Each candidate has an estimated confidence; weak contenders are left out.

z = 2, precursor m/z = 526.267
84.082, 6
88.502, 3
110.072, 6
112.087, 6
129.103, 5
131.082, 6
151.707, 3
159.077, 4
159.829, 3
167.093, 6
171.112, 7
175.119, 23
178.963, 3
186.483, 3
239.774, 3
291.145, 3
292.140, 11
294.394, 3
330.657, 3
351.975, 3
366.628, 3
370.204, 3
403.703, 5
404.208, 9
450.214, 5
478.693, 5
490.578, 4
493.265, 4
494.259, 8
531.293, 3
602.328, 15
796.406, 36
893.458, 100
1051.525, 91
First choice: SAPH[Carbamidomethyl]AQVER (prob. 0.90)
Modifications: carbamidomethylation on H4
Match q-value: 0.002
Protein's organism: Pseudomonas aeruginosa
Measured neutral mass: 1050.519 Da
Stretches of unproven order: S1-A2, Q6-E8
Ion assignments: 893.458 y7 | 1051.525 precursor | 796.406 y6 | 175.119 y1 | 602.328 y5 | 292.140 internal PH[Carbamidomethyl] | 112.087 R-NH3 immonium | 131.082 a2 | 110.072 H immonium | 450.214 b4 | 159.077 b2 | 531.293 y4

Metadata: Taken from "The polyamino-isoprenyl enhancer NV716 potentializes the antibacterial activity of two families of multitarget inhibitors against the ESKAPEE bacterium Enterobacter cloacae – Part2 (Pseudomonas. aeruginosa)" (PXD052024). Organism(s): Pseudomonas aeruginosa BWHPSA046. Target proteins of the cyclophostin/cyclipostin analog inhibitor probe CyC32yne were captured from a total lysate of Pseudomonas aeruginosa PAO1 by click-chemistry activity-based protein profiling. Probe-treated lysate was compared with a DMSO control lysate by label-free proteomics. Sample details: strain: PAO1; material: total cell lysate; extract: streptavidin enrichment of desthiobiotin-clicked proteins. Proteins were digested with trypsin. Measurements were performed with Q Exactive Plus as the instrument. These are deconvoluted peaks, so an ion of higher charge, the precursor included, can appear at its 1+ m/z.